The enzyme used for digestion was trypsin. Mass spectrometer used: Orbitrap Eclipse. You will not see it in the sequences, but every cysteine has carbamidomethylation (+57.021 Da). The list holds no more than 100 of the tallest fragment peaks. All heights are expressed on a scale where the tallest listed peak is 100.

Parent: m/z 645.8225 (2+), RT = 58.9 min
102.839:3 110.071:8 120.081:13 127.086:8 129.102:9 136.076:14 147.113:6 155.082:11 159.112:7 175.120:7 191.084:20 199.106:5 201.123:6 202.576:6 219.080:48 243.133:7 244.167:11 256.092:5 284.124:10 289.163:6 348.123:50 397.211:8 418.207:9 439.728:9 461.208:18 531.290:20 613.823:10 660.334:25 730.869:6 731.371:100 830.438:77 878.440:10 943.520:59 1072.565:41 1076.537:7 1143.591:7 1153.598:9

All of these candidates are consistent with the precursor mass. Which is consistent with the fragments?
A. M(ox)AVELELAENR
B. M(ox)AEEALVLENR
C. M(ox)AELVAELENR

C: M(ox)AELVAELENR. Matched b and y ion counts: 7 for A, 9 for B and 13 for C.

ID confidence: confident
Fragment matches:
m/z 155.082: b2-CH4SO
m/z 175.120: y1
m/z 191.084: a2
m/z 219.080: b2
m/z 243.133: int EL
m/z 284.124: b3-CH4SO
m/z 289.163: y2
m/z 348.123: b3
m/z 397.211: b4-CH4SO
m/z 418.207: y3
m/z 461.208: b4
m/z 531.290: y4
m/z 613.823: prec-CH4SO++
m/z 660.334: y5
m/z 731.371: y6
m/z 830.438: y7
m/z 943.520: y8
m/z 1072.565: y9
m/z 1143.591: y10